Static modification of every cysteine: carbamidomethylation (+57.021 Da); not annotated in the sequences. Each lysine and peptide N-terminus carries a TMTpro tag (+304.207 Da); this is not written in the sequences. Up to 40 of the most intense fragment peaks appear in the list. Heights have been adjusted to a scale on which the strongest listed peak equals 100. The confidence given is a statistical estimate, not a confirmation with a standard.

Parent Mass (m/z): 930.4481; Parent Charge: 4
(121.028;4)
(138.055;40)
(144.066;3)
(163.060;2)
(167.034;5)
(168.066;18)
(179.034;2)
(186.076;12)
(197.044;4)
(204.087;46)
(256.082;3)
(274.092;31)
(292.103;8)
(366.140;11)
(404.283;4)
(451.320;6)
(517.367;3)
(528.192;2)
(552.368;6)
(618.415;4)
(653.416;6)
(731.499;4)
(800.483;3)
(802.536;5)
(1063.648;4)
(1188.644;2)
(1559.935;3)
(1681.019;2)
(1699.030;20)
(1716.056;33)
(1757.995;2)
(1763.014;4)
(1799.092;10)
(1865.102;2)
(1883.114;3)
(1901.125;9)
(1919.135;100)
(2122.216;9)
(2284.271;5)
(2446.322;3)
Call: VLTLANFTTK, glycosylated (about 2003 Da of glycan, composition uncertain)
Estimated confidence: highly likely, 90%
Neutral mass: 3717.763 Da
Matched peaks:
m/z 451.32: y1
m/z 552.37: y2
m/z 653.42: y3
m/z 800.48: y4
m/z 404.28: b1
m/z 517.37: b2
m/z 618.42: b3
m/z 731.50: b4
m/z 802.54: b5
m/z 1063.65: b7
m/z 138.06: HexNAc fragment oxonium
m/z 144.07: HexNAc fragment oxonium
m/z 168.07: HexNAc-2H2O oxonium
m/z 186.08: HexNAc-H2O oxonium
m/z 204.09: HexNAc oxonium
m/z 274.09: NeuAc-H2O oxonium
m/z 292.10: NeuAc oxonium
m/z 366.14: HexHexNAc oxonium
m/z 528.19: Hex2HexNAc oxonium
m/z 1716.06: Y0
m/z 1919.14: Y1
m/z 2122.22: Y2
m/z 2284.27: Y3
m/z 2446.32: Y4

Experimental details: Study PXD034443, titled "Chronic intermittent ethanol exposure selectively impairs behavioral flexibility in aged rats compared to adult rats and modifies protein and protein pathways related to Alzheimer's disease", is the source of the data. The specimen is from Rattus norvegicus. Conditions of this sample: material: hippocampus; time: young adult (8 weeks old at start); tmt mix: ethanol gavage and water gavage rats; fraction: 16. The proteins were cleaved with trypsin. Instrument: Q Exactive HF.